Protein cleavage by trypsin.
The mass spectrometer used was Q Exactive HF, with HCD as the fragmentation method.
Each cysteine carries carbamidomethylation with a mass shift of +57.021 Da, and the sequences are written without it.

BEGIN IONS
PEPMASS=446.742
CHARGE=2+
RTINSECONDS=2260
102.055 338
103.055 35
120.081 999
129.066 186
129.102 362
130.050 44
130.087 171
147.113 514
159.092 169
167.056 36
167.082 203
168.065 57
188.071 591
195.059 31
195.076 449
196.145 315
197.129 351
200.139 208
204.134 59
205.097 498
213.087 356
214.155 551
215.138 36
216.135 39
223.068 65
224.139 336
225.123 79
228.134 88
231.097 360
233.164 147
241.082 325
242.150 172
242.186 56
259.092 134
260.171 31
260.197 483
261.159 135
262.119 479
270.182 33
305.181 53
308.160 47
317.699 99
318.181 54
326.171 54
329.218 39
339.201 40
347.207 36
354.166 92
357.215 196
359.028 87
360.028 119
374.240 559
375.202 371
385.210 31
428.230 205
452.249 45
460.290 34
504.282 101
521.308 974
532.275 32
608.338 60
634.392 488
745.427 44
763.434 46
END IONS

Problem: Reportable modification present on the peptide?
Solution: Nope.

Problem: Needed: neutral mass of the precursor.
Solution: Neutral mass: 891.469 Da; formula: (m/z − 1.00728) × 2.

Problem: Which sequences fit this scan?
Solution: EELFNLK, 0.95

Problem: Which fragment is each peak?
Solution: {"a1": 102.055, "imm(F)": 120.081, "y1-H2O": 129.102, "y1-NH3": 130.087, "y1": 147.113, "internal NL-CO": 200.139, "internal NL": 228.134, "a2": 231.097, "b2-H2O": 241.082, "y2-H2O": 242.186, "b2": 259.092, "y2": 260.197, "y4^2": 261.159, "internal FN": 262.119, "y5^2": 317.699, "b3-H2O": 354.166, "y3-NH3": 357.215, "y3": 374.240, "internal LFN": 375.202, "y4-NH3": 504.282, "y4": 521.308, "y5": 634.392, "y6-H2O": 745.427, "y6": 763.434}

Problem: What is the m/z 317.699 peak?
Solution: The peak at m/z 317.699 is y5^2: the last 5 residues (LFNLK), charge 2+.